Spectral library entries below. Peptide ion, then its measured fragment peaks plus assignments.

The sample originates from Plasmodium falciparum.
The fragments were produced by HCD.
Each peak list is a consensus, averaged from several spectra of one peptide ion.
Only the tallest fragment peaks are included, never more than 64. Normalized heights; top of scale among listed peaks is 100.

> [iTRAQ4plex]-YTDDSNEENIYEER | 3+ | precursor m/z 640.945
m/z:101.071 I:6
m/z:102.055 I:43 id:imm. E
m/z:104.053 I:6
m/z:110.072 I:17
m/z:129.103 I:9
m/z:130.050 I:6
m/z:136.062 I:9
m/z:136.076 I:37 id:imm. Y
m/z:145.108 I:24 id:cleaved tag
m/z:147.113 I:7
m/z:152.057 I:18
m/z:156.077 I:9
m/z:158.093 I:11 id:y1-NH3
m/z:175.119 I:50 id:y1
m/z:183.113 I:6
m/z:184.072 I:7 id:int. SN-H2O
m/z:185.056 I:9
m/z:199.072 I:6
m/z:200.140 I:18 id:int. NI-CO
m/z:201.124 I:6
m/z:202.083 I:8 id:int. SN
m/z:226.083 I:17 id:int. NE-H2O
m/z:227.066 I:7
m/z:228.135 I:9 id:int. NI
m/z:228.182 I:7
m/z:230.077 I:9
m/z:241.083 I:14 id:int. EE-H2O
m/z:244.093 I:15 id:int. NE
m/z:259.093 I:7 id:int. EE
m/z:259.154 I:10
m/z:265.118 I:7 id:int. YE-CO
m/z:269.125 I:9
m/z:287.136 I:11 id:y2-NH3
m/z:291.216 I:39
m/z:293.114 I:10 id:int. YE
m/z:304.162 I:60 id:y2
m/z:308.174 I:21 id:b1
m/z:348.237 I:5
m/z:355.126 I:6
m/z:398.168 I:8
m/z:402.248 I:10
m/z:405.258 I:21
m/z:409.221 I:9 id:b2
m/z:415.195 I:9 id:y3-H2O
m/z:420.258 I:12
m/z:433.205 I:34 id:y3
m/z:485.202 I:5
m/z:524.249 I:47 id:b3
m/z:579.242 I:8 id:y4-NH3
m/z:596.270 I:100 id:y4
m/z:621.265 I:6 id:b4-H2O
m/z:622.346 I:5
m/z:639.277 I:70 id:b4
m/z:708.298 I:21 id:b5-H2O
m/z:709.356 I:25 id:y5
m/z:726.309 I:24 id:b5
m/z:806.372 I:12 id:y6-NH3
m/z:822.341 I:9 id:b6-H2O
m/z:823.401 I:39 id:y6
m/z:840.352 I:30 id:b6
m/z:935.421 I:7 id:y7-NH3
m/z:952.448 I:14 id:y7
m/z:969.395 I:15 id:b7
m/z:1098.437 I:7 id:b8
Reliability: 99%

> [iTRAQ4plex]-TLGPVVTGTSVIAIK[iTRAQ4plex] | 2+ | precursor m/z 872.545
m/z:110.071 I:21
m/z:127.086 I:8 id:int. GP-CO
m/z:129.066 I:2
m/z:129.102 I:7
m/z:136.075 I:20
m/z:141.102 I:3
m/z:145.108 I:29 id:cleaved tag
m/z:155.081 I:5 id:int. GP
m/z:159.076 I:3 id:int. TG
m/z:169.096 I:2 id:int. SV-H2O
m/z:169.133 I:10 id:int. PV-CO
m/z:171.076 I:2
m/z:175.118 I:7
m/z:181.060 I:2
m/z:183.112 I:3 id:int. VT-H2O
m/z:183.149 I:3
m/z:185.091 I:2
m/z:185.164 I:2
m/z:187.107 I:4 id:int. SV
m/z:197.128 I:6 id:int. PV
m/z:199.070 I:2
m/z:199.107 I:3
m/z:199.180 I:4
m/z:201.123 I:4 id:int. VT
m/z:211.143 I:3
m/z:218.161 I:17 id:a1
m/z:226.082 I:3
m/z:226.118 I:3
m/z:228.182 I:6
m/z:230.198 I:3
m/z:240.133 I:3
m/z:246.156 I:12 id:b1
m/z:246.192 I:6
m/z:254.149 I:4 id:int. GPV
m/z:268.165 I:2 id:int. LGP
m/z:289.209 I:3
m/z:291.214 I:100 id:y1
m/z:301.199 I:4
m/z:311.134 I:2
m/z:327.165 I:2
m/z:348.236 I:3
m/z:353.217 I:2 id:int. GPVV
m/z:359.240 I:6 id:b2
m/z:362.251 I:2
m/z:388.267 I:6 id:a3
m/z:390.284 I:4
m/z:402.246 I:6
m/z:404.298 I:52 id:y2
m/z:405.256 I:4
m/z:414.282 I:2
m/z:416.262 I:18 id:b3
m/z:428.213 I:3
m/z:475.335 I:50 id:y3
m/z:511.290 I:4
m/z:517.382 I:2
m/z:541.294 I:3
m/z:563.411 I:2
m/z:584.389 I:32 id:a5
m/z:588.419 I:27 id:y4
m/z:612.383 I:52 id:b5
m/z:711.452 I:24 id:b6
m/z:774.517 I:6 id:y6
m/z:932.591 I:10 id:y8
m/z:1033.638 I:10 id:y9
Reliability: 99%

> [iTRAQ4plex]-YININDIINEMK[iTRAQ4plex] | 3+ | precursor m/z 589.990
m/z:130.065 I:2
m/z:136.076 I:4 id:imm. Y
m/z:145.109 I:17 id:cleaved tag
m/z:148.902 I:2
m/z:148.922 I:3
m/z:148.928 I:3
m/z:155.118 I:4
m/z:183.113 I:4
m/z:184.073 I:2
m/z:211.108 I:3
m/z:226.082 I:2
m/z:228.135 I:4 id:int. IN
m/z:228.183 I:3
m/z:246.193 I:4
m/z:274.189 I:2 id:y1-NH3
m/z:280.178 I:3 id:a1
m/z:291.215 I:63 id:y1
m/z:308.173 I:10 id:b1
m/z:348.236 I:5
m/z:378.248 I:3
m/z:388.267 I:2
m/z:392.262 I:3
m/z:402.246 I:2
m/z:404.299 I:7
m/z:421.257 I:9 id:b2
m/z:422.256 I:84 id:y2
m/z:424.254 I:4
m/z:430.244 I:3
m/z:438.283 I:4
m/z:439.230 I:6
m/z:454.279 I:2
m/z:484.280 I:2
m/z:495.305 I:2
m/z:501.279 I:3
m/z:507.306 I:8 id:a3
m/z:511.300 I:5
m/z:519.799 I:4
m/z:529.348 I:2
m/z:533.288 I:34 id:y3-H2O
m/z:535.300 I:100 id:b3
m/z:551.298 I:27 id:y3
m/z:561.283 I:6
m/z:582.338 I:5
m/z:620.390 I:12 id:a4
m/z:629.319 I:4
m/z:630.308 I:4
m/z:631.291 I:2
m/z:647.328 I:2 id:y4-H2O
m/z:648.315 I:25 id:y4-NH3
m/z:648.384 I:47 id:b4
m/z:664.339 I:3
m/z:665.341 I:89 id:y4
m/z:676.310 I:6
m/z:761.395 I:9 id:y5-NH3
m/z:762.427 I:12 id:b5
m/z:777.422 I:2
m/z:778.425 I:31 id:y5
m/z:789.399 I:3
m/z:860.426 I:9 id:b6-NH3
m/z:876.450 I:4
m/z:877.453 I:82 id:b6
m/z:891.512 I:2 id:y6
m/z:973.514 I:2 id:b7-NH3
m/z:990.538 I:10 id:b7
Reliability: 99%

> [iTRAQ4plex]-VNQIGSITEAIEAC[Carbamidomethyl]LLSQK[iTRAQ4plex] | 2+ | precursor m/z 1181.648
m/z:110.071 I:4
m/z:136.076 I:5
m/z:145.109 I:15 id:cleaved tag
m/z:215.139 I:2 id:int. IT
m/z:216.183 I:7 id:a1
m/z:228.182 I:3
m/z:243.109 I:6 id:int. NQ
m/z:243.134 I:2 id:int. IE
m/z:244.178 I:10 id:b1
m/z:291.215 I:31 id:y1
m/z:302.135 I:3 id:int. TEA
m/z:314.171 I:2 id:int. EAI
m/z:356.193 I:2 id:int. NQI
m/z:358.221 I:15 id:b2
m/z:361.118 I:2 id:int. EAC[Carbamidomethyl]
m/z:375.248 I:20
m/z:401.264 I:6 id:y2-H2O
m/z:419.274 I:10 id:y2
m/z:484.276 I:3
m/z:485.278 I:3
m/z:486.280 I:100 id:b3
m/z:488.293 I:4 id:y3-H2O
m/z:506.306 I:50 id:y3
m/z:571.369 I:13 id:a4
m/z:579.318 I:2
m/z:599.364 I:45 id:b4
m/z:619.390 I:23 id:y4
m/z:656.386 I:18 id:b5
m/z:715.423 I:4 id:a6
m/z:725.407 I:21 id:b6-H2O
m/z:732.474 I:11 id:y5
m/z:743.418 I:16 id:b6
m/z:828.507 I:3 id:a7
m/z:838.491 I:16 id:b7-H2O
m/z:856.502 I:6 id:b7
m/z:892.505 I:13 id:y6
m/z:939.538 I:3 id:b8-H2O
m/z:957.550 I:4 id:b8
m/z:963.542 I:13 id:y7
m/z:1068.581 I:3 id:b9-H2O
m/z:1086.591 I:5 id:b9
m/z:1092.584 I:11 id:y8
m/z:1157.629 I:6 id:b10
m/z:1205.667 I:5 id:y9
m/z:1276.705 I:7 id:y10
Reliability: 99%

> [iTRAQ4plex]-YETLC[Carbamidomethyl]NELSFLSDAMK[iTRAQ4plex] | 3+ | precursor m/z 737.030
m/z:129.066 I:6
m/z:129.102 I:6
m/z:136.076 I:81 id:imm. Y
m/z:145.108 I:13 id:cleaved tag
m/z:155.082 I:7
m/z:157.097 I:13
m/z:177.102 I:7
m/z:179.081 I:14
m/z:183.113 I:6
m/z:193.097 I:8
m/z:207.077 I:8
m/z:214.119 I:12
m/z:226.082 I:7
m/z:246.193 I:9
m/z:291.215 I:100 id:y1
m/z:370.140 I:8
m/z:390.196 I:10
m/z:392.263 I:8
m/z:402.248 I:7
m/z:404.299 I:49
m/z:420.257 I:8
m/z:422.256 I:42 id:y2
m/z:493.293 I:61 id:y3
m/z:503.368 I:19
m/z:520.252 I:29 id:b3-H2O
m/z:527.735 I:29
m/z:531.292 I:11
m/z:533.287 I:7
m/z:538.264 I:20 id:b3
m/z:539.332 I:10
m/z:540.795 I:7
m/z:544.320 I:8
m/z:545.270 I:6
m/z:546.272 I:10
m/z:593.872 I:7
m/z:607.317 I:8
m/z:608.319 I:35 id:y4
m/z:610.273 I:7
m/z:618.394 I:19
m/z:633.335 I:23 id:b4-H2O
m/z:651.349 I:19 id:b4
m/z:654.357 I:13
m/z:658.352 I:8
m/z:659.355 I:9
m/z:661.401 I:7
m/z:689.402 I:9
m/z:695.352 I:79 id:y5
m/z:719.443 I:54
m/z:720.378 I:16
m/z:771.425 I:12
m/z:772.427 I:16
m/z:773.432 I:18
m/z:774.425 I:10
m/z:793.424 I:7
m/z:808.437 I:26 id:y6
m/z:811.375 I:18 id:b5
m/z:818.508 I:7
m/z:887.533 I:16
m/z:915.528 I:8
m/z:925.421 I:12 id:b6
m/z:955.505 I:9 id:y7
m/z:1000.617 I:12
m/z:1042.536 I:10 id:y8
m/z:1054.463 I:12 id:b7
Reliability: 99%

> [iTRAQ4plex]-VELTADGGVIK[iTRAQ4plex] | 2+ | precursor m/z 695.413
m/z:110.071 I:12
m/z:129.102 I:5 id:int. GV-CO
m/z:133.043 I:2
m/z:136.076 I:8
m/z:145.108 I:63 id:cleaved tag
m/z:155.081 I:2
m/z:157.097 I:2 id:int. GV
m/z:159.091 I:3
m/z:175.119 I:5
m/z:212.103 I:2
m/z:214.119 I:3 id:int. GGV
m/z:215.139 I:3 id:int. LT
m/z:216.182 I:21 id:a1
m/z:228.182 I:6
m/z:229.119 I:2
m/z:230.077 I:4 id:int. DGG
m/z:243.134 I:2 id:int. EL
m/z:244.177 I:24 id:b1
m/z:246.193 I:3
m/z:273.167 I:2
m/z:288.119 I:2 id:int. TAD
m/z:289.211 I:2
m/z:291.215 I:100 id:y1
m/z:301.114 I:2 id:int. ADGG
m/z:301.151 I:2
m/z:301.200 I:3
m/z:326.169 I:2
m/z:329.146 I:3 id:int. DGGV
m/z:345.225 I:8 id:a2
m/z:372.188 I:2
m/z:373.220 I:47 id:b2
m/z:384.151 I:3
m/z:400.183 I:3
m/z:402.162 I:2
m/z:404.299 I:54 id:y2
m/z:458.310 I:11 id:a3
m/z:473.236 I:2
m/z:483.220 I:3
m/z:486.305 I:31 id:b3
m/z:501.231 I:2
m/z:503.367 I:7 id:y3
m/z:543.325 I:4
m/z:560.390 I:8 id:y4
m/z:569.342 I:18 id:b4-H2O
m/z:587.354 I:9 id:b4
m/z:617.411 I:51 id:y5
m/z:626.278 I:2
m/z:640.380 I:5 id:b5-H2O
m/z:658.392 I:4 id:b5
m/z:686.408 I:5 id:precursor-H2O^2
m/z:732.438 I:17 id:y6
m/z:743.356 I:2
m/z:773.417 I:14 id:b6
m/z:803.476 I:17 id:y7
m/z:830.433 I:4 id:b7
m/z:886.521 I:2
m/z:887.457 I:12 id:b8
m/z:904.523 I:23 id:y8
m/z:958.533 I:2 id:a9
m/z:986.527 I:5 id:b9
m/z:1017.607 I:10 id:y9
m/z:1128.640 I:3 id:y10-H2O
m/z:1146.649 I:11 id:y10
m/z:1245.721 I:11
Reliability: 99%